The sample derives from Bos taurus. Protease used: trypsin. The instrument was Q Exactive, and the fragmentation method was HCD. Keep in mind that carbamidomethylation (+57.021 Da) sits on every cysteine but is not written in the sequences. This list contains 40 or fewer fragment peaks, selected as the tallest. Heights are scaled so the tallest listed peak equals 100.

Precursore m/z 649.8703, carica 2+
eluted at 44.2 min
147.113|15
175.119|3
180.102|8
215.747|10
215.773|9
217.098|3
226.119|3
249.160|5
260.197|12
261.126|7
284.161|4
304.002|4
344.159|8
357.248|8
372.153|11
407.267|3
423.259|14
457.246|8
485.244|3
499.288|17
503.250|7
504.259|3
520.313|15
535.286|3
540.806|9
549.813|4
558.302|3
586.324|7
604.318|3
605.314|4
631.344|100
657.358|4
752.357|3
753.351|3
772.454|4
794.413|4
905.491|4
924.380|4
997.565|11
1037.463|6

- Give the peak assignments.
  499.288 -> y9(2+); 147.113 -> y1; 260.197 -> y2; 997.565 -> y9; 540.806 -> y10-H2O(2+); 357.248 -> y3; 344.159 -> int(QTN); 284.161 -> b3-H2O; 772.454 -> y7; 549.813 -> y10(2+)

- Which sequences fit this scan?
  ISTPQTNTVPIK, secure